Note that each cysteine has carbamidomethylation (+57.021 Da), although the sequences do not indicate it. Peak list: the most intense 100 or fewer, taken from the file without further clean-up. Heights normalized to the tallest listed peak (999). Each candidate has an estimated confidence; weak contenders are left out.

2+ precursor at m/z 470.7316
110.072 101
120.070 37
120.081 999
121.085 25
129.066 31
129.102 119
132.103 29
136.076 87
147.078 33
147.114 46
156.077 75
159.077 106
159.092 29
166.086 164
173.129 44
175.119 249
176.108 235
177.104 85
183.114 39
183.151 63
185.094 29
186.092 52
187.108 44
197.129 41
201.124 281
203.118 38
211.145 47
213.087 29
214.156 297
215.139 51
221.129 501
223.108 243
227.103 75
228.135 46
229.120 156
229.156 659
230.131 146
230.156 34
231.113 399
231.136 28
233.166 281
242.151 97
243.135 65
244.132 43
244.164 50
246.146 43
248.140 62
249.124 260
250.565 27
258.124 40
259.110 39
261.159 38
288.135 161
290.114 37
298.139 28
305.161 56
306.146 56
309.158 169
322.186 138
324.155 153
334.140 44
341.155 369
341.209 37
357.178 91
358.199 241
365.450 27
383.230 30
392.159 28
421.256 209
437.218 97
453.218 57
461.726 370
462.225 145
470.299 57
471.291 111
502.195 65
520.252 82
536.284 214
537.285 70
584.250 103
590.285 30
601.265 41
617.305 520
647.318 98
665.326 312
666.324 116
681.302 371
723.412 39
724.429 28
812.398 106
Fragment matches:
175.119 → y1
322.186 → y2
421.256 → y3
536.284 → y4
665.326 → y5
812.398 → y6
305.161 → y2-NH3
647.318 → y5-H2O
258.124 → b2-H2O
259.110 → b2-NH3
502.195 → b4-H2O
601.265 → b5-H2O
248.140 → a2
461.726 → precursor-H2O(2+)
120.081 → Imm-F
121.085 → Imm-F+i
462.225 → precursor-H2O(2+)+i
537.285 → y4+i
666.324 → y5+i
Matches:
#1 QFEDVFR (0.99)
PTMs: none
Chemical formula: C43H61N11O13
Cleavages seen: 6 of 6
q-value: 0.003
Source protein: Glutathione synthetase (gss, Q5XJT8)
Position in protein: 238-244
Measured neutral mass: 939.449 Da
Stretches of unproven order: none

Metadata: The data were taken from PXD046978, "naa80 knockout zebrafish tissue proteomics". The material is from Danio rerio. Zebrafish carrying CRISPR knockout alleles of naa80, the actin N-terminal acetyltransferase, were used to test whether Naa80 acetylates actins in vivo. Skeletal muscle, heart and gut from wild-type, heterozygous and homozygous (two allele) adult fish were analysed by shotgun proteomics to read actin N-terminal acetylation status. Sample conditions: material: gut; genotype: wild type. Cleavage enzyme: trypsin. Tandem mass spectra were obtained on Orbitrap Exploris 480 by means of HCD fragmentation.